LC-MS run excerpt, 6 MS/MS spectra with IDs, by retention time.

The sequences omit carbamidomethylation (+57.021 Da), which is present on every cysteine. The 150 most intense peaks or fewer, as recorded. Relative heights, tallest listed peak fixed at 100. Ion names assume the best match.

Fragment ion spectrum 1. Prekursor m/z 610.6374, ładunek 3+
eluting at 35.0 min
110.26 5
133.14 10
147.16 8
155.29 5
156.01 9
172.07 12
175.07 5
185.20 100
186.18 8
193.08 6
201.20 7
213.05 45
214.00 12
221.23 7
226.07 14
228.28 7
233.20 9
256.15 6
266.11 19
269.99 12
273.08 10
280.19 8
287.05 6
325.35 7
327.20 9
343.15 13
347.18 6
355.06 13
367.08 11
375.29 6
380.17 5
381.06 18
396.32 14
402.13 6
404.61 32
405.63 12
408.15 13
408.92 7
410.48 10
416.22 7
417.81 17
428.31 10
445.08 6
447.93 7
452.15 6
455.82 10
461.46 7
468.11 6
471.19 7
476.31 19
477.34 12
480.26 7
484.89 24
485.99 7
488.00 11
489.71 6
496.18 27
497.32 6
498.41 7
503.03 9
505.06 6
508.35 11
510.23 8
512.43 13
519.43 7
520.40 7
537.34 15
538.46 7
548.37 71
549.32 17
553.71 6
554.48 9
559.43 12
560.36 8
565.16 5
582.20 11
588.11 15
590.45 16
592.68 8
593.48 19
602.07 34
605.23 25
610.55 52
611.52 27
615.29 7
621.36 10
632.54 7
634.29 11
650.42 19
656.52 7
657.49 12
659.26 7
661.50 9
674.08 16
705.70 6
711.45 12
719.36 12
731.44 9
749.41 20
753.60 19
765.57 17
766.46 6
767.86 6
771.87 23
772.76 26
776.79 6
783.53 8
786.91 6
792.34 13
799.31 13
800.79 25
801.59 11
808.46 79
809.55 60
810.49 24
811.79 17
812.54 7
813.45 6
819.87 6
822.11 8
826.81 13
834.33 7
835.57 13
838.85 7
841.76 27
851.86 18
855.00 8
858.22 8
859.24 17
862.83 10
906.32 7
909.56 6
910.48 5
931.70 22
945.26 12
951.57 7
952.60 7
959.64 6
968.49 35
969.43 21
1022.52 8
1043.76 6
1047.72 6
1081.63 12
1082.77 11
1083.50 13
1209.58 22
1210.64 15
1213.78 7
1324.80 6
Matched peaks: 175.07 = y1 +R, 347.18 = y3 +AT, 548.37 = y5 +SN, 711.45 = y6 +Y, 808.46 = y7 +P, 404.61 = y7^2+, 968.49 = y8 +C, 484.89 = y8^2+, 1081.63 = y9 +I, 1209.58 = y10 +Q, 674.08 = y11^2+ +H, 859.24 = y15^2+, 213.05 = b2 +LV, 621.36 = b6, 749.41 = b7 +Q, 1022.52 = b9 +IC, 731.44 = b7-H2O, 185.20 = a2, 110.26 = imm. H, 549.32 = y5 M+1, 969.43 = y8 M+1, 1210.64 = y10 M+1
Hits: {"LVEAAHQICPYSNATR": "99%"}
Bonds covered: 11 of 15
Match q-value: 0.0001
Order not shown by the fragments: E3-A5, S12-N13, A14-T15

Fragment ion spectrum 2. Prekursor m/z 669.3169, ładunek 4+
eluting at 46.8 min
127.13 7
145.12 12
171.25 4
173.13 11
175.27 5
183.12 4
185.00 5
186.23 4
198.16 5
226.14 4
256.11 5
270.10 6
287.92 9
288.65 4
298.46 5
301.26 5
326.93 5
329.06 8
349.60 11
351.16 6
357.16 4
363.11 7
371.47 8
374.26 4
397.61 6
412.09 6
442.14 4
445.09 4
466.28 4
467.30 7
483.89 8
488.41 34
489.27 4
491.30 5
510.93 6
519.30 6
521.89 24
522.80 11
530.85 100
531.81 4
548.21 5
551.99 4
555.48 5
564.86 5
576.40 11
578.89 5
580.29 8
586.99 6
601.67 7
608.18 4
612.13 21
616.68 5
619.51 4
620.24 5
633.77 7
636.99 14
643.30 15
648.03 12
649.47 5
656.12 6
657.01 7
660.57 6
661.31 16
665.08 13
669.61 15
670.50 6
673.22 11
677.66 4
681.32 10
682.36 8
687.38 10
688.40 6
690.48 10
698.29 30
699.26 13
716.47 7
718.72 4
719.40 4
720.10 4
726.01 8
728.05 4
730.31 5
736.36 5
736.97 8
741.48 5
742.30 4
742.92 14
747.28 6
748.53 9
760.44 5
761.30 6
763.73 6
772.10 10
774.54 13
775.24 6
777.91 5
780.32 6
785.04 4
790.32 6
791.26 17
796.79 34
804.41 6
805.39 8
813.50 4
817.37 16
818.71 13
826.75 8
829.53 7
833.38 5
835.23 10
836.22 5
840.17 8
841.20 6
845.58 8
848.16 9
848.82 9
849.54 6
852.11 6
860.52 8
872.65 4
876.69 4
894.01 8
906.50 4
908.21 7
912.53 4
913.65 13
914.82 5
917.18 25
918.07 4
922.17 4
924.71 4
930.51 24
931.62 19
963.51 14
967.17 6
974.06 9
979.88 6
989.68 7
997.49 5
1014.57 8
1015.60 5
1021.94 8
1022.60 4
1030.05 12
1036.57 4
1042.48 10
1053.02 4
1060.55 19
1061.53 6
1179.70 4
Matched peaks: 175.27 = y1 +R, 374.26 = y4 +AGA, 488.41 = y6 +GG, 698.29 = y8 +PI, 826.75 = y9 +Q, 913.65 = y10 +S, 1014.57 = y11 +T, 576.40 = y12^2+ +H, 848.82 = y17^2+, 917.18 = y18^2+ +H, 1030.05 = y20^2+ +II, 687.38 = y20^3+, 796.79 = y24^3+, 173.13 = b2 +DG, 145.12 = a2, 665.08 = precursor-H2O^4+, 489.27 = y6 M+1, 699.26 = y8 M+1, 914.82 = y10 M+1, 1015.60 = y11 M+1
Hits: {"DGDGSALIIHANEDDHTSQPIGGAGAR": "99%"}
Bonds covered: 13 of 26
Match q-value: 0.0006
Order not shown by the fragments: D1-G2, G4-L7, A11-D15, P20-I21, A24-A26

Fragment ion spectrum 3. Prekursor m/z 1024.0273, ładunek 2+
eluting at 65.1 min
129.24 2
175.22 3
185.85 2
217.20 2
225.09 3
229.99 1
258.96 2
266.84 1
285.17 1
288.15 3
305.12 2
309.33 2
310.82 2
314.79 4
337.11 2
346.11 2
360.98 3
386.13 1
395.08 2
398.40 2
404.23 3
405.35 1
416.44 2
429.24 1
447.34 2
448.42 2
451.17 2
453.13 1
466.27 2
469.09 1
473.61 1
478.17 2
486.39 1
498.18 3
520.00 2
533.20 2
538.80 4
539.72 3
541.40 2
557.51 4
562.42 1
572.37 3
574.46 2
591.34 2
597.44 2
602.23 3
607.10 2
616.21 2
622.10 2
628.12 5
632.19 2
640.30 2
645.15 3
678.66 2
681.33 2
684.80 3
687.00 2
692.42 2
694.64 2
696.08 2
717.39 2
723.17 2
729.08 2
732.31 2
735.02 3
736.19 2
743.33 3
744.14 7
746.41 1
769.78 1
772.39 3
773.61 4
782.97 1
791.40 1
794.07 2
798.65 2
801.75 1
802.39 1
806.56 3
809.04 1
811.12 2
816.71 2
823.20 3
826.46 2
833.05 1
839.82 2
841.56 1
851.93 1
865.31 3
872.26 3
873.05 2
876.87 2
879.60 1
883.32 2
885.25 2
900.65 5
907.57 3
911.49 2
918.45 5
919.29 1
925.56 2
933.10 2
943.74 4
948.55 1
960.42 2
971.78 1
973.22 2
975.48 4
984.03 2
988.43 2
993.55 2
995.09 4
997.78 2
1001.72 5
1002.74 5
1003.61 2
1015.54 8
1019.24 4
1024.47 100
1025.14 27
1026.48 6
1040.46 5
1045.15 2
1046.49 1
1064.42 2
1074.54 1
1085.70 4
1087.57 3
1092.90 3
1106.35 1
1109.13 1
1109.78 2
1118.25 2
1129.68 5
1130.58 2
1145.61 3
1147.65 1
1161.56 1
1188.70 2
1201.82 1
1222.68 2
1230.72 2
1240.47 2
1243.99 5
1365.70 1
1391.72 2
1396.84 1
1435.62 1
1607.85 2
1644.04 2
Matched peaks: 175.22 = y1 +R, 404.23 = y3 +QT, 602.23 = y5 +VV, 772.39 = y7 +GL, 900.65 = y8 +Q, 1001.72 = y9 +T, 1129.68 = y10 +K, 622.10 = y11^2+ +L, 346.11 = b3 +[-17.0265]-QSF, 447.34 = b4 +T, 562.42 = b5 +D, 918.45 = b8 +ENL, 1046.49 = b9 +K, 1147.65 = b10 +T, 1644.04 = b15, 429.24 = b4-H2O, 919.29 = b8 M+1
Hits: {"[-17.0265]-QSFTDENLKTQGLVVQTR": "99%"}
Bonds covered: 11 of 17
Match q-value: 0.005
Order not shown by the fragments: Q1-F3, E6-N7, G12-L13, Q16-T17

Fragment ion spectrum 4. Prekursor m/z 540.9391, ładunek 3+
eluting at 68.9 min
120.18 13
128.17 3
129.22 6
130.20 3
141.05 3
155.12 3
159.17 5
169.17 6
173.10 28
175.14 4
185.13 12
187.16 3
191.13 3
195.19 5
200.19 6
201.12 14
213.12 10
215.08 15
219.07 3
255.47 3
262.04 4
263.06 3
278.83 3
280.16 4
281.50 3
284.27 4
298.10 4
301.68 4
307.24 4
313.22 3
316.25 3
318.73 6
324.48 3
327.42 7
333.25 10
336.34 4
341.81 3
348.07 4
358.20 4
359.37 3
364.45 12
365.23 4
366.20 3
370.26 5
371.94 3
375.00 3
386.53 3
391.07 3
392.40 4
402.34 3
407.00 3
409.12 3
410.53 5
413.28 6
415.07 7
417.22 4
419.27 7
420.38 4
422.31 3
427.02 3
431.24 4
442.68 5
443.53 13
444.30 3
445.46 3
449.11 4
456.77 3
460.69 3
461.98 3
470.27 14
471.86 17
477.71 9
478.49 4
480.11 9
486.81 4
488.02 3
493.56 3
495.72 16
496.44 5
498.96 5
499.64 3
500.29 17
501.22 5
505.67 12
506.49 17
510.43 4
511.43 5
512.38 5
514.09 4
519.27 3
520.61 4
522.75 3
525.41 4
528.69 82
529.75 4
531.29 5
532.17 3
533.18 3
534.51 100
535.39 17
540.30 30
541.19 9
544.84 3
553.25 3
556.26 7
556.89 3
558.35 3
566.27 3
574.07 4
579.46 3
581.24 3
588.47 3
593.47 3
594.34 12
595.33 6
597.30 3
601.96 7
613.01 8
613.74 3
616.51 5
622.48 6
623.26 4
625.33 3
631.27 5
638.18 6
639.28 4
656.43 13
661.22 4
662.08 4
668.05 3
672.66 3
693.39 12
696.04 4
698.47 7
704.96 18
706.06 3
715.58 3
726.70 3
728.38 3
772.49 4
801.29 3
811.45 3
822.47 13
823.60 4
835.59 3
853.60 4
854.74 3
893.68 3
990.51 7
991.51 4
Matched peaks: 175.14 = y1 +R, 333.25 = y3 +AS, 594.34 = y5 +NF, 693.39 = y6 +V, 822.47 = y7 +E, 990.51 = y9 +PA, 495.72 = y9^2+, 201.12 = b2 +TV, 419.27 = b4 +FA, 728.38 = b7 +PDP, 173.10 = a2, 120.18 = imm. F, 595.33 = y5 M+1, 823.60 = y7 M+1, 991.51 = y9 M+1
Hits: {"TVFAPDPAEVNFASR": "99%"}
Bonds covered: 9 of 14
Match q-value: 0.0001
Order not shown by the fragments: T1-V2, F3-A4, P5-D6, N11-F12, A13-S14

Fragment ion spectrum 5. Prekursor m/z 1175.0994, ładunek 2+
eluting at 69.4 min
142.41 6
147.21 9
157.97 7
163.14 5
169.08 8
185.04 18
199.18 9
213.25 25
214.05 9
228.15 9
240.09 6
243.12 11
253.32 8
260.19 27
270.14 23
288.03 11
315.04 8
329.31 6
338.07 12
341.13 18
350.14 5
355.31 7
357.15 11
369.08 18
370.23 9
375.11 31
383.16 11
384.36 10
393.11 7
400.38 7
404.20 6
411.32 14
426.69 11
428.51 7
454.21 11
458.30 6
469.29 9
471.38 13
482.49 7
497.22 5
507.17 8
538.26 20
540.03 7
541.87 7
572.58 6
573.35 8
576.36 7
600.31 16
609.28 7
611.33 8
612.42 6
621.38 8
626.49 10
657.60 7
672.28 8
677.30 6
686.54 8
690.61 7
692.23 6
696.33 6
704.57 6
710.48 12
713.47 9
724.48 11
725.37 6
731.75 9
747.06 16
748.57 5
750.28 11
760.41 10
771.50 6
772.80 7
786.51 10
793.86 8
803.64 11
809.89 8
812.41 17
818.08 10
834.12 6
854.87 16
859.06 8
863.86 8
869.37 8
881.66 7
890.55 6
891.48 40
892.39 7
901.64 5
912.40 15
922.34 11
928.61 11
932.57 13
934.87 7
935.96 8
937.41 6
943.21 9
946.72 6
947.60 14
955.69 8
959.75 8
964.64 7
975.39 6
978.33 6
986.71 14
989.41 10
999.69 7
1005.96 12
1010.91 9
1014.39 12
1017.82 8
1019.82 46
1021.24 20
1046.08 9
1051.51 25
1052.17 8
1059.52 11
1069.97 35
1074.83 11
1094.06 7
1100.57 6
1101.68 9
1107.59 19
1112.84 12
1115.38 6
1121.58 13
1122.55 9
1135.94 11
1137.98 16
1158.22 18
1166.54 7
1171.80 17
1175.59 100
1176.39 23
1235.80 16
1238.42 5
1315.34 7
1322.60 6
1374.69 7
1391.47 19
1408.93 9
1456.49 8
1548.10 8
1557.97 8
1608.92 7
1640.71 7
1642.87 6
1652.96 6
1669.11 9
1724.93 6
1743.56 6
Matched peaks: 147.21 = y1 +K, 260.19 = y2 +L, 375.11 = y3 +D, 538.26 = y4 +Y, 609.28 = y5 +A, 710.48 = y6 +T, 1019.82 = y19^2+, 213.25 = b2 +VI, 369.08 = b4 +VG, 482.49 = b5 +I, 626.49 = b7 +SG, 812.41 = b9 +GE, 243.12 = y2-NH3, 357.15 = y3-H2O, 185.04 = a2
Hits: {"VIVGISGGEFGVQCHVTAYDLK": "99%"}
Bonds covered: 12 of 21
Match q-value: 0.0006
Order not shown by the fragments: V1-I2, S6-G7, G8-E9, F10-V16

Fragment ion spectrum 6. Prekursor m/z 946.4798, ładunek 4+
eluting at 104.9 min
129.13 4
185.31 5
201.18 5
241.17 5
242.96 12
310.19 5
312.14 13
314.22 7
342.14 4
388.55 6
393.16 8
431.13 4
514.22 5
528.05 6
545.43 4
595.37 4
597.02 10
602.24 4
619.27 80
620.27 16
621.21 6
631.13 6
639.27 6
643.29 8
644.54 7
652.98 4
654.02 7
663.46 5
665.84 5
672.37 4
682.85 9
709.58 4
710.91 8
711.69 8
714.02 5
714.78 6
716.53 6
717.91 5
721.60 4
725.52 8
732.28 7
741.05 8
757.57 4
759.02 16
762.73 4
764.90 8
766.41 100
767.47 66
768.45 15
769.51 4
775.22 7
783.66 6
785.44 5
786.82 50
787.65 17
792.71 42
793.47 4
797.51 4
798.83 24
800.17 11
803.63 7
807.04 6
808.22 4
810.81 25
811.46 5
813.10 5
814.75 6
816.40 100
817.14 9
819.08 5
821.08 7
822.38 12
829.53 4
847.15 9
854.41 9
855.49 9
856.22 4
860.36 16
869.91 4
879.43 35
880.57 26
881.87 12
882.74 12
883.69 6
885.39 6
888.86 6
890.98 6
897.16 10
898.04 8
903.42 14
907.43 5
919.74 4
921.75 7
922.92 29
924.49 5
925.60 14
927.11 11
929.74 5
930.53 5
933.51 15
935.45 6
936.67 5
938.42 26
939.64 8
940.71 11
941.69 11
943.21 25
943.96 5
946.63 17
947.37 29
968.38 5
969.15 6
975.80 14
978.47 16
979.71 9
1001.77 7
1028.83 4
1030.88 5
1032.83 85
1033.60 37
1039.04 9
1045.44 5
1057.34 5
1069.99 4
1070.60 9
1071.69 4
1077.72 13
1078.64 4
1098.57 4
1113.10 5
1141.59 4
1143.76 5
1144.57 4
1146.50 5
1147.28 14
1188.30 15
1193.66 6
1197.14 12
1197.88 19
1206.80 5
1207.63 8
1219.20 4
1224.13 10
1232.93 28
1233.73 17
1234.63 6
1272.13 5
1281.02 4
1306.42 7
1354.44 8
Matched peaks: 393.16 = y3 +SMR, 619.27 = y5 +PE, 766.41 = y6 +F, 879.43 = y7 +L, 978.47 = y8 +V, 1077.72 = y9 +V, 1045.44 = b10, 597.02 = b11^2+ +F, 975.80 = b19^2+, 1032.83 = b20^2+ +N, 764.90 = b22^3+ +PM, 1197.14 = b23^2+ +T, 822.38 = b24^3+ +A, 1188.30 = b23-H2O^2+, 1232.93 = b24^2+ or y34^3+, 620.27 = y5 M+1, 1078.64 = y9 M+1
Hits: {"SSLDQIKDGTFIGTATKGENPMTALEVVLFPESMR": "99%"}
Bonds covered: 13 of 34
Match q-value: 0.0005
Order not shown by the fragments: S1-T10, I12-E19, P21-M22, L25-E26, P31-E32, S33-R35

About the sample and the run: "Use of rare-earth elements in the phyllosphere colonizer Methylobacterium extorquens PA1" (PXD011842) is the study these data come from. The sample was obtained from Methylorubrum extorquens PA1. Recorded for this sample: strain: PA1; material: bacterial cells; setting: in planta (Arabidopsis thaliana phyllosphere). Protein digestion was performed with trypsin. Fragment spectra were generated by HCD and measured on Orbitrap Fusion. Low-resolution MS/MS; allow 0.5 m/z on fragment masses.